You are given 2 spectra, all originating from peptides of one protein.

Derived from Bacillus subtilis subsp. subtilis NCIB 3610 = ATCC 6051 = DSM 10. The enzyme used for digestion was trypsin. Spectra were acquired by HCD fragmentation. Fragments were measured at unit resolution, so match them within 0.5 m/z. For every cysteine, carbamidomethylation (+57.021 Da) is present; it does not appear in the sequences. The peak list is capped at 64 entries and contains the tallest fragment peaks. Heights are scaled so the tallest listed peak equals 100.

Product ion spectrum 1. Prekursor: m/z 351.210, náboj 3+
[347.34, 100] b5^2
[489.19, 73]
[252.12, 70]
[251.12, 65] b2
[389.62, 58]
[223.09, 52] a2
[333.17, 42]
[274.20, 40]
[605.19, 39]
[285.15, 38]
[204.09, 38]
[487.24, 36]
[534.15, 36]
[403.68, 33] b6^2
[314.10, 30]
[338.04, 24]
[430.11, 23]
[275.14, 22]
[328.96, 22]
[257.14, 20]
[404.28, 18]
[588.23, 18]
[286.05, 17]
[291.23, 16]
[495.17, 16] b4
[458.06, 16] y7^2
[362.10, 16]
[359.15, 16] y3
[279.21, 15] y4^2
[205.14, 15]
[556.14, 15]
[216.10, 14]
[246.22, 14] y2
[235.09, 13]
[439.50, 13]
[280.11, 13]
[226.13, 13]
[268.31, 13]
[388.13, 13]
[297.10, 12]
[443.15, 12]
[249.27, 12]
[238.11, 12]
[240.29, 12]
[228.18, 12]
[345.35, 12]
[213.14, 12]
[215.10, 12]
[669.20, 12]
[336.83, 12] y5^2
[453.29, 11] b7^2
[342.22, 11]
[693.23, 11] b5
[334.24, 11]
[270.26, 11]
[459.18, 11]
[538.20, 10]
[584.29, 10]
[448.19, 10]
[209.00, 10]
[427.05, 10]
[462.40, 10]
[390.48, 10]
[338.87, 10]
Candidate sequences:
1. HLEDK(+70.04)IVK (good)

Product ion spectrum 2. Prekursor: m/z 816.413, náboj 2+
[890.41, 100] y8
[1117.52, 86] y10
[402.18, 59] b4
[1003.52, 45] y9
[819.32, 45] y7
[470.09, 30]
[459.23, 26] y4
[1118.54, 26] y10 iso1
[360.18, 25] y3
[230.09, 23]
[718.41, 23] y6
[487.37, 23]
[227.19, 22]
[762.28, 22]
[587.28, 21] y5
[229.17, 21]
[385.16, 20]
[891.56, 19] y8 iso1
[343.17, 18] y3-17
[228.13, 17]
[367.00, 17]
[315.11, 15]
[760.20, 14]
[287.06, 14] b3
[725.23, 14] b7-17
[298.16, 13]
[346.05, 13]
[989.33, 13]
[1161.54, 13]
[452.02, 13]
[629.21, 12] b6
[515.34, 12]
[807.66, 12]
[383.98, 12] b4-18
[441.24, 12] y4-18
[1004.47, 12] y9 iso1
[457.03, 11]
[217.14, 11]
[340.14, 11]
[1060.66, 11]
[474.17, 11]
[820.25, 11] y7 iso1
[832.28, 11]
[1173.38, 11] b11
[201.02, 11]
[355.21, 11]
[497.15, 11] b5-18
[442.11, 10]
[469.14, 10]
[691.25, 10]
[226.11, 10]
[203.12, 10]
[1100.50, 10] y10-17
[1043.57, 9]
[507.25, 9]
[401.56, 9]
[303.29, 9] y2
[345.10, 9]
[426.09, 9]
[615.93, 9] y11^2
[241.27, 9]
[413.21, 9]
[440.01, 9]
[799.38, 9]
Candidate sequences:
1. GDNDINIATMQVGRK (firm)

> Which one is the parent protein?
D-3-phosphoglycerate dehydrogenase (serA, P35136).

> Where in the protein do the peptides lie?
GDNDINIATMQVGRK (472-486), HLEDKIVK (501-508).

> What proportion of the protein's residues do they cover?
Of the 525 residues in the protein, the peptides cover 23, or 4%.